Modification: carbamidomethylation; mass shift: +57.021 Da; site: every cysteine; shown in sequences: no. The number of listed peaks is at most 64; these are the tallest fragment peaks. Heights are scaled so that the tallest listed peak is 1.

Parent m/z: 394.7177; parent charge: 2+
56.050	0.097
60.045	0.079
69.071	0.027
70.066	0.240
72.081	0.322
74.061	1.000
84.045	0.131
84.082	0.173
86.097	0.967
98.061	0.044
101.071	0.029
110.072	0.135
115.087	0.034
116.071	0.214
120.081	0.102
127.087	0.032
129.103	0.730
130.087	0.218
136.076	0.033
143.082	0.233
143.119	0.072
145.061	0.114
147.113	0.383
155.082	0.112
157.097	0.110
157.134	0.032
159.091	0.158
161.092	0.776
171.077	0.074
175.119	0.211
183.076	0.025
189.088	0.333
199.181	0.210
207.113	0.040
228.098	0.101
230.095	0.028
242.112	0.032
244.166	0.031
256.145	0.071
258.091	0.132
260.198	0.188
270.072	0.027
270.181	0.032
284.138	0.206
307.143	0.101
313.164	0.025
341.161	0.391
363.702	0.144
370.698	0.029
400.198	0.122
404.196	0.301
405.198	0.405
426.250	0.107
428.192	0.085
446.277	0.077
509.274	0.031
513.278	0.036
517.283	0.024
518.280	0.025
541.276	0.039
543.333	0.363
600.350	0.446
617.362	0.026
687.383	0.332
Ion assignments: 147.113 is y1 | 260.198 is y2 | 446.277 is y3 | 543.333 is y4 | 600.350 is y5 | 687.383 is y6 | 189.088 is b2 | 129.103 is y1-H2O | 130.087 is y1-NH3 | 171.077 is b2-H2O | 228.098 is b3-H2O | 74.061 is a1 | 161.092 is a2 | 127.087 is internal-GP-CO | 145.061 is internal-SG | 155.082 is internal-GP | 242.112 is internal-SGP | 256.145 is internal-PW-CO | 284.138 is internal-PW | 341.161 is internal-GPW | 428.192 is internal-SGPW | 60.045 is imm S | 70.066 is imm P | 84.082 is imm K-NH3 | 86.097 is imm L/I | 159.091 is imm W
Top hit: TSGPWIK (99%)
Mods: none | Monoisotopic mass: 787.4228 Da | Error: -2.5 ppm | Bond coverage: 6 of 6 | Source protein: Dienelactone hydrolase domain-containing protein (SMACR_06577, A0A8S8ZXI1) | Location: 289-295 | Taxon: Sordaria macrospora

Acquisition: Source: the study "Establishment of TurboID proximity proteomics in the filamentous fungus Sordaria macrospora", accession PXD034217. This sample is of Sordaria macrospora origin. Sample details: material: mycelium; medium: Sordaria Westergaard's medium with 50 nM biotin and 40 mg/L arginine; time: 4 days growth; treatment: biotin boost 10 µM, 30 min; extract: biotin affinity purification (Strep-Tactin). Cleavage enzyme: trypsin. Measured on Q Exactive HF. The software merged each recognised isotope cluster into one peak at charge 1.